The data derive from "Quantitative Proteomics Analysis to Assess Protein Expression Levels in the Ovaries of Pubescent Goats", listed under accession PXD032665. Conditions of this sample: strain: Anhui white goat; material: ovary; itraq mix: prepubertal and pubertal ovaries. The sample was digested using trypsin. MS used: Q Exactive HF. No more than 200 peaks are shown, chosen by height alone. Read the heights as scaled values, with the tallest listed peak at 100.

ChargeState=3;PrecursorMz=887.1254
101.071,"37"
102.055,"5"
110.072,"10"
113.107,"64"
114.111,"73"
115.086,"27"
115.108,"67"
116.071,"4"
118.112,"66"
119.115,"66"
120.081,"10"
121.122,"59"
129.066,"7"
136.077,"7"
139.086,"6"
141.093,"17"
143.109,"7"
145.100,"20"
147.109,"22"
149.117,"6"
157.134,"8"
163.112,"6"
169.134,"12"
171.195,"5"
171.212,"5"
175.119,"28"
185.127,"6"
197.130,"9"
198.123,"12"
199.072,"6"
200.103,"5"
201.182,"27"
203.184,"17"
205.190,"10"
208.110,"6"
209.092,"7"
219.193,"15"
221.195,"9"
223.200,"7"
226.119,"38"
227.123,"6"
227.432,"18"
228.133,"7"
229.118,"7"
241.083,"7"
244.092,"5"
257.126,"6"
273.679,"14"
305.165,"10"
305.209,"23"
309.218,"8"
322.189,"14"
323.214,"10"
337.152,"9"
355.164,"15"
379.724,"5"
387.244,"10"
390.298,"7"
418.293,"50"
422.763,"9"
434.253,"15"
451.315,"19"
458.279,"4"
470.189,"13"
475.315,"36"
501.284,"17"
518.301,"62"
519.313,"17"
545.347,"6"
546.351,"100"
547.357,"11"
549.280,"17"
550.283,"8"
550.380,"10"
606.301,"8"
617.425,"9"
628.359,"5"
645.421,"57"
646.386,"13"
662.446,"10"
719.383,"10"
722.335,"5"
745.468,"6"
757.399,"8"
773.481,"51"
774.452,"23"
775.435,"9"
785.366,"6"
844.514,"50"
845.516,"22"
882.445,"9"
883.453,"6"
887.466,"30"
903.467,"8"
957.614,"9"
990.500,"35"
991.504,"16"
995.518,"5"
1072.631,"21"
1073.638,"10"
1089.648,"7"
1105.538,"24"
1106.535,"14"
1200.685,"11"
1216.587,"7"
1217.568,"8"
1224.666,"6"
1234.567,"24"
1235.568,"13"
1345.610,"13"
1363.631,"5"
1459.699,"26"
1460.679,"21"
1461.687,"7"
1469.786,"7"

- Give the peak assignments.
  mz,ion
175.119,y1+
322.189,y2+
518.301,y4+
903.467,y7+
990.500,y8+
1105.538,y9+
1234.567,y10+
1459.699,y12+
418.293,b1+
475.315,b2+
546.351,b3+
645.421,b4+
773.481,b5+
844.514,b6+
957.614,b7+
1072.631,b8+
1200.685,b9+
305.165,y2-NH3+
501.284,y4-NH3+
757.399,y6-NH3+
1345.610,y11-NH3+
785.366,y13-H2O++
390.298,a1+
617.425,a4+
129.066,internal GA
157.134,internal AL-CO
169.134,internal PV-CO
185.127,internal AL
197.130,internal PV
198.123,internal QP-CO
200.103,internal QA
226.119,internal QP
228.133,internal VQ
229.118,internal LD
244.092,internal DQ
257.126,internal QQ
470.189,internal PQED
101.071,Imm-Q
102.055,Imm-E
113.107,reporter ion
114.111,reporter ion
115.108,reporter ion
118.112,reporter ion
119.115,reporter ion
121.122,reporter ion
227.123,internal QP M+1
547.357,b3+ M+1
845.516,b6+ M+1
991.504,y8+ M+1
1073.638,b8+ M+1
1106.535,y9+ M+1
1235.568,y10+ M+1

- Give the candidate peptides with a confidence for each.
  [+304.2054]-IGAVQALDQPQEDSEQQPVFR
Match probability: 0.99